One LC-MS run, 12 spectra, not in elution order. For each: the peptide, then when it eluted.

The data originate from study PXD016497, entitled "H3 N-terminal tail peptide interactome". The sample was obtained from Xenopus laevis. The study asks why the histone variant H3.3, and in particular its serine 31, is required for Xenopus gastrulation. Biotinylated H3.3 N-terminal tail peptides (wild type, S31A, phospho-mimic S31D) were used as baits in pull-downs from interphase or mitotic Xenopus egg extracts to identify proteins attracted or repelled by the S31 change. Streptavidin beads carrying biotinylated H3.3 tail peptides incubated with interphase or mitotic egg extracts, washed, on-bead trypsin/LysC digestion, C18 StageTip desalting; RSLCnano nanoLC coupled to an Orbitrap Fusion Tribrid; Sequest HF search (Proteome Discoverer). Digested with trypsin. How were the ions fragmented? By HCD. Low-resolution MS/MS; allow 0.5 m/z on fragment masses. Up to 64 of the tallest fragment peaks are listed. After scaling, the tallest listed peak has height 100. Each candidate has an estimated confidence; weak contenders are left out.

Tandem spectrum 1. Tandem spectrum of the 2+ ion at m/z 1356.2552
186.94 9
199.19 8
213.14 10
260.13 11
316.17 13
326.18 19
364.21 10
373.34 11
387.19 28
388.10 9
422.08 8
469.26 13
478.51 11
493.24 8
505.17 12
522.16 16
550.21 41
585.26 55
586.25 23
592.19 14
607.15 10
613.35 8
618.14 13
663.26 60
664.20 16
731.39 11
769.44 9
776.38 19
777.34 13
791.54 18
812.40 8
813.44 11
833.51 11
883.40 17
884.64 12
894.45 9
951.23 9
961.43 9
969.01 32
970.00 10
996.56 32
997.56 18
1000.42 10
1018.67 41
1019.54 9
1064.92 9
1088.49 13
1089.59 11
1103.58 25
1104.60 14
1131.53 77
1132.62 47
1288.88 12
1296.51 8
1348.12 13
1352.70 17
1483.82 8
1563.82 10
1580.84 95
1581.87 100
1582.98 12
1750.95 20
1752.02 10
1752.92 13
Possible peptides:
- ADEAYLIGKGLPPVQAYLNIPDIIK (confidence 99%)
Ion assignments:
  186.94 b_2
  260.13 y_2
  316.17 b_3
  373.34 y_3
  387.19 b_4
  388.10 b_4 isotope
  522.16 a_5
  550.21 b_5
  585.26 y_5
  586.25 y_5 isotope
  663.26 b_6
  664.20 b_6 isotope
  776.38 b_7
  812.40 y_7
  833.51 b_8
  961.43 b_9
  969.01 y_18^2+
  1000.42 b_10-H2O
  1018.67 b_10
  1019.54 b_10 isotope
  1088.49 y_9
  1089.59 y_9 isotope
  1103.58 a_11
  1131.53 b_11
  1132.62 b_11 isotope
  1483.82 y_13
  1563.82 y_14-NH3
  1580.84 y_14
  1581.87 y_14 isotope
  1750.95 y_16
  1752.02 y_16 isotope
Eluted at 107.9 min

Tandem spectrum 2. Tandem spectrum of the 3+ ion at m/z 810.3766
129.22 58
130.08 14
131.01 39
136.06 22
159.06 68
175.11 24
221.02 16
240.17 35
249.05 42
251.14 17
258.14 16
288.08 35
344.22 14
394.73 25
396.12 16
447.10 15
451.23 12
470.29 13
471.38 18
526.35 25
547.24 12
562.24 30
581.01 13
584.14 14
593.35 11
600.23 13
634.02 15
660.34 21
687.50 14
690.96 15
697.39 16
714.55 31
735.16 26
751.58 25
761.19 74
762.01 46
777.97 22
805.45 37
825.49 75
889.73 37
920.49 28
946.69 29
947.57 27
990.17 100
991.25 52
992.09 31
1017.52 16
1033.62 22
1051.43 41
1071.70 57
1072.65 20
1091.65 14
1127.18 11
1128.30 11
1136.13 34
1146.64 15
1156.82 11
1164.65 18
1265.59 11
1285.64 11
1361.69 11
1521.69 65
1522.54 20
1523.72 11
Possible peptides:
- SAEYSIEKPMEIMDQDKQMR (confidence 99%)
Ion assignments:
  131.01 a_2
  136.06 immonium Y
  159.06 b_2
  175.11 y_1
  288.08 b_3
  451.23 b_4
  526.35 y_8^2+
  562.24 y_4
  660.34 y_5-NH3 or y_16^3+
  714.55 y_17^3+
  761.19 y_12^2+
  805.45 y_6
  825.49 y_13^2+
  889.73 y_14^2+
  920.49 y_7
  946.69 y_15^2+
  990.17 y_16^2+
  1051.43 y_8
  1071.70 y_17^2+
  1127.18 y_18-H2O^2+
  1128.30 b_19^2+
  1136.13 y_18^2+
  1164.65 y_9
  1265.59 b_11
  1521.69 y_12
  1522.54 y_12 isotope
Eluted at 47.6 min

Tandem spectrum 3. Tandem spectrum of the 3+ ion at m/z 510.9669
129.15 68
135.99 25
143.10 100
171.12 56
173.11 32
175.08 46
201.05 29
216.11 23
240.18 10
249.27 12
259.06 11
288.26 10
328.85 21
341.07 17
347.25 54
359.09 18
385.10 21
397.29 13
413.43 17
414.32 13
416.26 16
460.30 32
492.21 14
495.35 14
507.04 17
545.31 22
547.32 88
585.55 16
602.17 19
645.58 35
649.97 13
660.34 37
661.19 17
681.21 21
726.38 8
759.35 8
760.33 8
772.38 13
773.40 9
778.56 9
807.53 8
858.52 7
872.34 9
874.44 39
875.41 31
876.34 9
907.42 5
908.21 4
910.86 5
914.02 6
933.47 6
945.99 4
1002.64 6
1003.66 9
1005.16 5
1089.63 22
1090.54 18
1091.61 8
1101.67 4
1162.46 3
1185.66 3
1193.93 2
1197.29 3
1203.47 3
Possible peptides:
- GLASISKDVLSLATR (confidence 99%)
Ion assignments:
  143.10 a_2
  171.12 b_2
  175.08 y_1
  259.06 y_2-NH3
  347.25 y_3
  460.30 y_4
  545.31 y_10^2+
  547.32 y_5
  602.17 y_11^2+
  645.58 y_12^2+
  660.34 y_6
  661.19 y_6 isotope
  681.21 y_13^2+
  759.35 y_7
  772.38 b_8
  874.44 y_8
  1002.64 y_9
  1089.63 y_10
  1090.54 y_10 isotope
  1185.66 y_11-NH3
Eluted at 67.5 min

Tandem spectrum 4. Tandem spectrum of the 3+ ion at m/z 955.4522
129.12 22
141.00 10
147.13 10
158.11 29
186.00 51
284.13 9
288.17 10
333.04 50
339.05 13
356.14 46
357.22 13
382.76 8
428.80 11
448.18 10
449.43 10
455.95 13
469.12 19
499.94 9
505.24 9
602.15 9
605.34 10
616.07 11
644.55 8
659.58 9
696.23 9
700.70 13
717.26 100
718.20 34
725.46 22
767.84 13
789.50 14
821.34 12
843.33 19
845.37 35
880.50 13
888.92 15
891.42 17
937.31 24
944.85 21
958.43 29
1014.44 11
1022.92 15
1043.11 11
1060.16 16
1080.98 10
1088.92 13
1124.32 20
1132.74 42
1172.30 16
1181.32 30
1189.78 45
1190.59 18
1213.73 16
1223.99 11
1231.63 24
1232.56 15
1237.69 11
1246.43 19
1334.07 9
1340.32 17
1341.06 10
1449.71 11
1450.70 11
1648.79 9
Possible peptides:
- NASTINSGSQQQAQSMSSVIKPGDDWK (confidence 99%)
Ion assignments:
  129.12 y_1-H2O
  147.13 y_1
  186.00 b_2
  333.04 y_2
  356.14 b_4-H2O
  357.22 b_4-H2O isotope
  448.18 y_3
  469.12 b_5-H2O
  602.15 y_5-H2O
  644.55 b_13^2+
  717.26 y_6
  718.20 y_6 isotope
  725.46 y_13^2+
  789.50 y_14^2+
  845.37 y_7
  888.92 y_16^2+
  958.43 y_8
  1088.92 y_20^2+
  1132.74 y_21^2+
  1189.78 y_22^2+
  1231.63 y_11
  1232.56 y_11 isotope
  1246.43 y_23^2+
  1340.32 y_25^2+
  1449.71 y_13
  1450.70 y_13 isotope
  1648.79 y_15
Eluted at 45.4 min

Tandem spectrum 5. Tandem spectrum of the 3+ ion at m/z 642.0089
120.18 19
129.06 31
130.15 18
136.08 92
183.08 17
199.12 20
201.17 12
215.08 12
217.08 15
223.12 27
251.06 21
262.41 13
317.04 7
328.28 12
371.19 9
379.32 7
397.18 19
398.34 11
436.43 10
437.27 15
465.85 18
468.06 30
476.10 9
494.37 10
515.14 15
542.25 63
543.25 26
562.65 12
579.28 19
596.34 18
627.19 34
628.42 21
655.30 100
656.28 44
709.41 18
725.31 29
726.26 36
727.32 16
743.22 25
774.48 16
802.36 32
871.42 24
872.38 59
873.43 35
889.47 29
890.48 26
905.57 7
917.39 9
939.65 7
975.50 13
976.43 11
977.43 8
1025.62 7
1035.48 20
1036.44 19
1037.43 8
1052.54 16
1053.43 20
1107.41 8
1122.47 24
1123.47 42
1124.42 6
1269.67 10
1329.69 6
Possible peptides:
- RVGASALFSYFEQAHIK (confidence 99%)
Ion assignments:
  129.06 a_1 or y_1-H2O
  136.08 immonium Y
  199.12 y_3^2+
  328.28 b_7^2+
  397.18 y_3
  468.06 y_4
  542.25 b_6
  543.25 b_6 isotope
  579.28 y_5-NH3
  596.34 y_5
  655.30 b_7
  656.28 b_7 isotope
  725.31 y_6
  802.36 b_8
  871.42 b_9-H2O
  872.38 y_7
  873.43 y_7 isotope
  889.47 b_9 or b_16^2+
  1035.48 y_8
  1052.54 b_10
  1122.47 y_9
  1269.67 y_10
Eluted at 61.0 min

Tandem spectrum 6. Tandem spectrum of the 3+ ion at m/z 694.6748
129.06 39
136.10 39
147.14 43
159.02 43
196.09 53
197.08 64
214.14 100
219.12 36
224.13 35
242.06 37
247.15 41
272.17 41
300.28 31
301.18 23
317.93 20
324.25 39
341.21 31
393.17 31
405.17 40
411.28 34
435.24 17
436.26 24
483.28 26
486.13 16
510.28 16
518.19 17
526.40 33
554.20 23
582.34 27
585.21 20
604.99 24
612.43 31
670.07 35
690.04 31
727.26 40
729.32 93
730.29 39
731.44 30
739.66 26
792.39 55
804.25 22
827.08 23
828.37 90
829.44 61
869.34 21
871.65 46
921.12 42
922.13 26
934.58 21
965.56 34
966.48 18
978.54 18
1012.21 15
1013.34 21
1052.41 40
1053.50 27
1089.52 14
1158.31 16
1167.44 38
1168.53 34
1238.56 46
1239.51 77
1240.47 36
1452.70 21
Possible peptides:
- QLVSAMDVADSHVFFYPR (confidence 99%)
Ion assignments:
  136.10 immonium Y
  214.14 a_2
  224.13 b_2-H2O
  242.06 b_2
  272.17 y_2
  341.21 b_3
  435.24 y_3
  483.28 y_7^2+
  582.34 y_4
  727.26 y_12^2+ or b_7-H2O
  729.32 y_5
  730.29 y_5 isotope
  792.39 y_13^2+
  828.37 y_6
  829.44 y_6 isotope
  871.65 y_15^2+
  921.12 y_16^2+
  965.56 y_7
  966.48 y_7 isotope
  1052.41 y_8
  1053.50 y_8 isotope
  1167.44 y_9
  1168.53 y_9 isotope
  1238.56 y_10
  1452.70 y_12
Eluted at 78.1 min

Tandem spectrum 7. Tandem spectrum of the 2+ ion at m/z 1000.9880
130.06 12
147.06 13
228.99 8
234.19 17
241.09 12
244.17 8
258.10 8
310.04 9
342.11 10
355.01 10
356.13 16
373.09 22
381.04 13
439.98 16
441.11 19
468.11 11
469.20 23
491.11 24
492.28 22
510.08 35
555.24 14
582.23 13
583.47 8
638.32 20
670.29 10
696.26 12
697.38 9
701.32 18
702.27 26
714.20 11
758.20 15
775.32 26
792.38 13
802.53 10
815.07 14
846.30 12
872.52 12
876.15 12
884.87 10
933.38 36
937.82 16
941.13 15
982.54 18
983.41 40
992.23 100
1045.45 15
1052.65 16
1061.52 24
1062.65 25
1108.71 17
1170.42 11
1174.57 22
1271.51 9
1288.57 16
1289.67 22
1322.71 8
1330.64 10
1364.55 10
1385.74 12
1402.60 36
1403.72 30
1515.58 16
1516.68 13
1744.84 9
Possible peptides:
- QEDLLNNIQSAHQEFSK (confidence 99%)
Ion assignments:
  130.06 y_1-NH3
  147.06 y_1
  234.19 y_2
  241.09 b_2-NH3
  258.10 b_2
  355.01 b_3-H2O
  356.13 b_3-NH3
  373.09 b_3
  381.04 y_3
  468.11 b_4-H2O
  469.20 b_4-NH3
  510.08 y_4
  582.23 b_5-NH3
  638.32 y_5
  696.26 b_6-NH3
  702.27 y_12^2+
  758.20 y_6-NH3 or y_13^2+
  775.32 y_6
  815.07 y_14^2+
  846.30 y_7
  872.52 y_15^2+
  933.38 y_8
  992.23 parent-H2O^2+
  1061.52 y_9
  1174.57 y_10
  1271.51 y_11-NH3
  1288.57 y_11
  1402.60 y_12
  1403.72 y_12 isotope
  1515.58 y_13
  1516.68 y_13 isotope
Eluted at 48.7 min

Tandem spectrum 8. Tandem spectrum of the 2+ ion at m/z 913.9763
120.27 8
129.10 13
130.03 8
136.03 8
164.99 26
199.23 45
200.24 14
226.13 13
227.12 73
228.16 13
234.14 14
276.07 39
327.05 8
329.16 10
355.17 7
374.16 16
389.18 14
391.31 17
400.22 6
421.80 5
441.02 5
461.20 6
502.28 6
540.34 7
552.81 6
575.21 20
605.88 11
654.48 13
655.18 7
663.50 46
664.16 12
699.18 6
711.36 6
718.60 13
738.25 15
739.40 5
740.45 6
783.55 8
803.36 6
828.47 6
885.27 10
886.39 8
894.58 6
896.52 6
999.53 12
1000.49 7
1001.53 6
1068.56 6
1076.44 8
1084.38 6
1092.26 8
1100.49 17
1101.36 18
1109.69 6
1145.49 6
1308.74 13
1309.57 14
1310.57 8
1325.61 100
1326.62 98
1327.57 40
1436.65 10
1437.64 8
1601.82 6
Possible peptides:
- ILFQPQTNFYNNLSK (confidence 99%)
Ion assignments:
  129.10 y_1-H2O
  136.03 immonium Y
  199.23 a_2
  227.12 b_2
  234.14 y_2
  329.16 y_3-H2O
  374.16 b_3
  461.20 y_4
  502.28 b_4
  575.21 y_5
  605.88 y_10-H2O^2+
  654.48 y_11-H2O^2+
  663.50 y_11^2+
  738.25 y_6
  739.40 y_6 isotope
  828.47 b_7
  885.27 y_7
  886.39 y_7 isotope
  999.53 y_8
  1000.49 y_8 isotope
  1100.49 y_9
  1325.61 y_11
  1326.62 y_11 isotope
  1436.65 y_12-NH3
  1437.64 y_12-NH3 isotope
Eluted at 71.5 min

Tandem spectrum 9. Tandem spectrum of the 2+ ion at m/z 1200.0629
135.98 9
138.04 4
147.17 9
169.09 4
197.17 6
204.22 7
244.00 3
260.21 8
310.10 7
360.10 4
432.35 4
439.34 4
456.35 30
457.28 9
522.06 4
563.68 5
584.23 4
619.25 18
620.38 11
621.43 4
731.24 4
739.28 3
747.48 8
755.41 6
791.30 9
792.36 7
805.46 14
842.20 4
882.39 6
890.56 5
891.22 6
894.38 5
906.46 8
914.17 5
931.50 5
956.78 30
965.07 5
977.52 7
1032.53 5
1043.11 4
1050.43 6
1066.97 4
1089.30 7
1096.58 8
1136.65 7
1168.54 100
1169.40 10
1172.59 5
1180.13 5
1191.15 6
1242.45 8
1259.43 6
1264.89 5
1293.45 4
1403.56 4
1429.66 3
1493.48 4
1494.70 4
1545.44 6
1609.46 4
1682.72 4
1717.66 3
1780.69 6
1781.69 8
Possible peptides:
- IARDM(ox)QYTTYYADGDYPVIK (confidence 99%)
Ion assignments:
  135.98 immonium Y
  147.17 y_1
  260.21 y_2
  456.35 y_4 or b_4
  619.25 y_5
  731.24 b_6
  747.48 b_12^2+
  791.30 y_7
  894.38 b_7
  906.46 y_8
  1096.58 b_9
  1191.15 parent-H2O^2+
  1780.69 b_15
  1781.69 b_15 isotope
Eluted at 51.1 min

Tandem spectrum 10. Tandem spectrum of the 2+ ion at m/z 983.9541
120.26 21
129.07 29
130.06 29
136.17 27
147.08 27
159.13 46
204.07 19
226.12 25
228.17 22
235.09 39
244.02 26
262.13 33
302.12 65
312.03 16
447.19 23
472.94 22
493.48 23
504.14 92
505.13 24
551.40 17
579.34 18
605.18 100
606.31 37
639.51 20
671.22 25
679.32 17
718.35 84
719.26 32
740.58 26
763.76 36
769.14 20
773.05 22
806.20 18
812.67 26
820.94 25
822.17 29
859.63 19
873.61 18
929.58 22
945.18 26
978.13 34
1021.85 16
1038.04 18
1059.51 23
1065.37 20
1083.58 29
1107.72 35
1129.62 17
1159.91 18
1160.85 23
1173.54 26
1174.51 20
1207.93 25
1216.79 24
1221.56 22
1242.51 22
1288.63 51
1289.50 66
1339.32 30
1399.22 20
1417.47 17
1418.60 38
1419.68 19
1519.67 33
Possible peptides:
- SVDFTEDNNNLLTGGQDK (confidence 99%)
Ion assignments:
  129.07 y_1-H2O
  130.06 y_1-NH3
  147.08 y_1
  159.13 a_2
  262.13 y_2
  302.12 b_3
  447.19 y_4
  504.14 y_5
  505.13 y_5 isotope
  605.18 y_6
  606.31 y_6 isotope
  679.32 b_6
  718.35 y_7
  719.26 y_7 isotope
  1059.51 y_10
  1173.54 y_11
  1174.51 y_11 isotope
  1221.56 a_11
  1288.63 y_12
Eluted at 56.4 min

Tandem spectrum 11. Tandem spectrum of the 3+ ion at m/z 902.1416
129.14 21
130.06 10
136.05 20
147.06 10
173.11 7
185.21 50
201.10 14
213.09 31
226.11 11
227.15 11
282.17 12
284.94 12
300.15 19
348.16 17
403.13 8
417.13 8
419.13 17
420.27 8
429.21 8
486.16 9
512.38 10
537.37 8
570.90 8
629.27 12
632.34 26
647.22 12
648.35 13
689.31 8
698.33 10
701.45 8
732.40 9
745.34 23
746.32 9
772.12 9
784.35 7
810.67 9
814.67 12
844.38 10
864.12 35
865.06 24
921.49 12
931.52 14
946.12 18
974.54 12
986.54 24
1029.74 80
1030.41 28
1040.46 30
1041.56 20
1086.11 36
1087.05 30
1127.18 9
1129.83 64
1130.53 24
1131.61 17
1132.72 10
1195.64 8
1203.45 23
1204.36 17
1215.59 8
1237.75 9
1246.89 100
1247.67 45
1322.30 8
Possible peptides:
- VLSFSLSEDVRPQDTVSVIGGVAGGSK (confidence 99%)
Ion assignments:
  129.14 y_1-H2O
  147.06 y_1
  185.21 a_2
  213.09 b_2
  282.17 b_3-H2O
  300.15 b_3
  348.16 y_4
  419.13 y_5
  429.21 b_4-H2O
  629.27 b_6-H2O
  632.34 y_8
  647.22 b_6
  745.34 y_9
  746.32 y_9 isotope
  814.67 y_17^2+
  844.38 y_10
  864.12 y_18^2+
  921.49 y_19^2+
  931.52 y_11
  1029.74 y_21^2+
  1030.41 y_12
  1086.11 y_22^2+
  1129.83 y_23^2+
  1203.45 y_24^2+
  1215.59 b_11-H2O
  1237.75 y_25-H2O^2+
  1246.89 y_25^2+
Eluted at 82.6 min

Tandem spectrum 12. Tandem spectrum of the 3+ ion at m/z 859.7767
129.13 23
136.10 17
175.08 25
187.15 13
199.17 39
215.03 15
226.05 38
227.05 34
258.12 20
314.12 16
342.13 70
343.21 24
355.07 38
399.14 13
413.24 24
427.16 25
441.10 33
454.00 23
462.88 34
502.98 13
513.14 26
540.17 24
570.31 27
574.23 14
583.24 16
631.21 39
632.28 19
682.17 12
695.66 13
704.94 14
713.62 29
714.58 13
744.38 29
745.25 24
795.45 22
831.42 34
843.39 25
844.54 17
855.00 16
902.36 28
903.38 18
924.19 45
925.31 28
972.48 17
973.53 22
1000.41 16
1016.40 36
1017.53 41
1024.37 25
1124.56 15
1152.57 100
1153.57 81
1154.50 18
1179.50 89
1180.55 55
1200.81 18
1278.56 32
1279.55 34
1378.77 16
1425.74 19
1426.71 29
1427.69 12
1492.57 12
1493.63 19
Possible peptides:
- RQEVGPQEVEPQEVEVIGALDQK (confidence 99%)
Ion assignments:
  129.13 a_1 or y_1-H2O
  258.12 y_2-NH3
  462.88 b_8^2+
  513.14 b_4
  570.31 b_5
  574.23 y_5
  631.21 y_6
  632.28 y_6 isotope
  713.62 y_13^2+
  744.38 y_7
  795.45 b_7
  843.39 y_8
  844.54 y_8 isotope
  924.19 b_8
  925.31 b_8 isotope
  972.48 y_9
  1124.56 a_10
  1152.57 b_10
  1153.57 b_10 isotope
  1200.81 y_11
  1425.74 y_13
Eluted at 62.8 min